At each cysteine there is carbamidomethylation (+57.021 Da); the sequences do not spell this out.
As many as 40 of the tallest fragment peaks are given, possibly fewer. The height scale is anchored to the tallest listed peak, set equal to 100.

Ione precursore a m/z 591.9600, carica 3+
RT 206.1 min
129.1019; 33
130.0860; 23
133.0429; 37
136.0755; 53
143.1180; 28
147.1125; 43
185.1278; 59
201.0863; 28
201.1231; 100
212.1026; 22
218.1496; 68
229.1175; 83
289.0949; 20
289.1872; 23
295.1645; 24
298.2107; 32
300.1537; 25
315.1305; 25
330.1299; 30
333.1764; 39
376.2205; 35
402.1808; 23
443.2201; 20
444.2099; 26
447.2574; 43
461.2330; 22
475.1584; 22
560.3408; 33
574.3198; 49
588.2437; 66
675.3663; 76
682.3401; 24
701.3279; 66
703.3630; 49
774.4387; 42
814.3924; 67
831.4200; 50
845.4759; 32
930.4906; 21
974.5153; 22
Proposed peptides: {"VEEALACAVQELQDAK": "99%"}
Modifications: only the fixed ones
Formula: C74H124N20O28S
Calculated mass: 1772.8615 Da
Mass error: -1.9 ppm
Bonds covered: 9 of 15
Source protein: FYVE and coiled-coil domain-containing protein 1 (FYCO1, Q9BQS8)
Location: 922-937
Organism: Homo sapiens
Observed mass: 1772.858 Da
Residues the ladder does not order: V1-E2, E3-A8
Marked peaks:
129.1019; 33 <y1-H2O>
130.0860; 23 <y1-NH3>
133.0429; 37 <immonium C(cam)>
136.0755; 53 <?>
143.1180; 28 <?>
147.1125; 43 <y1>
185.1278; 59 <AL internal>
201.0863; 28 <EA internal>
201.1231; 100 <a2>
212.1026; 22 <?>
218.1496; 68 <y2>
229.1175; 83 <b2>
289.0949; 20 <?>
289.1872; 23 <?>
295.1645; 24 <?>
298.2107; 32 <?>
300.1537; 25 <?>
315.1305; 25 <QDA internal>
330.1299; 30 <EEA internal>
333.1764; 39 <y3>
376.2205; 35 <?>
402.1808; 23 <ACAV internal>
443.2201; 20 <y4-H2O>
444.2099; 26 <y4-NH3>
447.2574; 43 <?>
461.2330; 22 <y4>
475.1584; 22 <?>
560.3408; 33 <?>
574.3198; 49 <y5>
588.2437; 66 <?>
675.3663; 76 <?>
682.3401; 24 <?>
701.3279; 66 <?>
703.3630; 49 <y6>
774.4387; 42 <?>
814.3924; 67 <y7-NH3>
831.4200; 50 <y7>
845.4759; 32 <?>
930.4906; 21 <y8>
974.5153; 22 <?>

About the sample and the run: Biological source: Homo sapiens. Experimental condition: material: eutopic endometrial stromal cells; method: SILAC spike-in standard, Q Exactive LC-MS/MS. The protease used was trypsin. Note that fragmentation was by HCD.